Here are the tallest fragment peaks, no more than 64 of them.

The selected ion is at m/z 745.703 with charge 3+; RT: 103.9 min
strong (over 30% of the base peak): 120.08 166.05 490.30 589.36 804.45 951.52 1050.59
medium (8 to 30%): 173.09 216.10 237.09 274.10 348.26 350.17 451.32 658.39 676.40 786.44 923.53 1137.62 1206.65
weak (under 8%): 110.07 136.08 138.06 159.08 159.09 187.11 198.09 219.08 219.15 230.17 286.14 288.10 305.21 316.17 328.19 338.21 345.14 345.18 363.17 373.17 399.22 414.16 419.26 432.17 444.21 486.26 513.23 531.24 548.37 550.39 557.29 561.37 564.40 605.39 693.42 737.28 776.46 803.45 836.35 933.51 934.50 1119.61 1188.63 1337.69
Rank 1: [+304.2071]-NAVSQFVSSMSASADVLAM[+15.9949], probability 0.99
Mods: a TMTpro tag on the N-terminus and oxidation on M19; Calculated mass: 2234.0884 Da; Intensity explained: 85%; Bonds covered: 11 of 18; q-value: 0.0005; Neutral mass: 2234.087 Da; Specificity: one end was not made by the enzyme; Order taken from the database: S9-V16
Ion assignments: y(1) = 166.05, y(2) = 237.09, y(3) = 350.17, b(1) = 419.26, b(2) = 490.30, b(3) = 589.36, b(4) = 676.40, b(5) = 804.45, b(6) = 951.52, b(7) = 1050.59, b(8) = 1137.62, y(2)-64 = 173.09, y(2)-18 = 219.08, b(4)-18 = 658.39, b(5)-18 = 786.44, b(6)-18 = 933.51, b(6)-17 = 934.50, b(8)-18 = 1119.61, b(9)-18 = 1206.65, b(10)-18 = 1337.69, a(3) = 561.37, a(5) = 776.46, a(6) = 923.53, internal-SA = 159.08, internal-VS = 187.11, internal-SQ-18 = 198.09, internal-SQ = 216.10, internal-SAD = 274.10, internal-ADV = 286.14, internal-DVL = 328.19, internal-ASAD = 345.14, internal-SQF = 363.17, internal-SADV = 373.17, internal-ADVL = 399.22, Imm-F = 120.08, cleaved tag = 305.21

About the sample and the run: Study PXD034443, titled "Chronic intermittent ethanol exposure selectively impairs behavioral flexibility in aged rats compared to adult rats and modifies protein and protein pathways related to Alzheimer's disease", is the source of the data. Organism(s): Rattus norvegicus. Experimental condition: material: hippocampus; time: young adult (8 weeks old at start); tmt mix: ethanol gavage and water gavage rats; fraction: 10. The proteins underwent trypsin digestion. Analysis was carried out on Q Exactive HF.